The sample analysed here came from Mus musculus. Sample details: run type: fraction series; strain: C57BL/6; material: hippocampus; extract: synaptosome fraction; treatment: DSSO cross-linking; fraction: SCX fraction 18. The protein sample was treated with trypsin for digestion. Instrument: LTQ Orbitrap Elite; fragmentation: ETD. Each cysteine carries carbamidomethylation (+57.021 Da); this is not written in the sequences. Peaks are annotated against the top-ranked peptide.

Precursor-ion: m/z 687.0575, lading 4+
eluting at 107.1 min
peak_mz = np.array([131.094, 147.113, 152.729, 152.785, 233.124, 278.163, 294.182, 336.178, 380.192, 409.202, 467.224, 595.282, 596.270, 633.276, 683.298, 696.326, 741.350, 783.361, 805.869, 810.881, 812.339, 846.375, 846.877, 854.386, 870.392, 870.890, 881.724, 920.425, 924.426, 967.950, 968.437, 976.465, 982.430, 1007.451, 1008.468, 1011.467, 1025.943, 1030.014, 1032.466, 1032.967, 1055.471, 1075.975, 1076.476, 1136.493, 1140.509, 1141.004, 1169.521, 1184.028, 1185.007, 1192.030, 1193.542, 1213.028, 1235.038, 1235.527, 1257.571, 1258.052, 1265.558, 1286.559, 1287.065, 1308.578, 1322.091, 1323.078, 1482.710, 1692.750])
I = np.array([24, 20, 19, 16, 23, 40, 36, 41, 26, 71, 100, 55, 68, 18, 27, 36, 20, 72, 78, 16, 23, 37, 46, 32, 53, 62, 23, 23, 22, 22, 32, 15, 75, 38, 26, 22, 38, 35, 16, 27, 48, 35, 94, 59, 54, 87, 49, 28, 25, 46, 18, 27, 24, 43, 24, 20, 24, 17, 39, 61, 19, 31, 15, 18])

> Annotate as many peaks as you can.
467.224 c4; 1076.476 c19 2+; 1141.004 z19 2+ isotope; 805.869 c14 2+; 982.430 c17 2+; 783.361 z6; 409.202 z3; 596.270 c5; 870.890 c15 2+ isotope; 1308.578 c22 2+; 1136.493 z9; 595.282 z4; 1140.509 z19 2+; 870.392 c15 2+; 1169.521 c20 2+; 1055.471 c9; 846.877 z14 2+ isotope; 278.163 z2; 1007.451 z8; 1025.943 c18 2+; 846.375 z14 2+; 696.326 z5; 294.182 y2; 1075.975 z18 2+; 1184.028 z20 2+; 1032.967 z17 2+ isotope; 683.298 c6; 380.192 c3; 1257.571 z21 2+; 1265.558 z10; 131.094 z1; 1235.038 c21 2+; 233.124 c2; 920.425 z7; 812.339 c7; 924.426 z15 2+; 967.950 z16 2+; 741.350 c13 2+; 147.113 y1; 633.276 z10 2+; 1692.750 z14+H; 1032.466 z17 2+

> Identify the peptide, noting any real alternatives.
  SQFSESESRSPLEEESHSTWMFK	0.99

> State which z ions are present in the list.
z1, z2, z3, z4, z5, z6, z7, z8, z9, z10, z14, z15, z16, z17, z18, z19, z20 and z21.

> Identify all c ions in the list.
c2, c3, c4, c5, c6, c7, c9, c13, c14, c15, c17, c18, c19, c20, c21 and c22.

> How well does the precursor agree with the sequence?
m/z calculated: 687.0579. Resulting error: -0.6 ppm.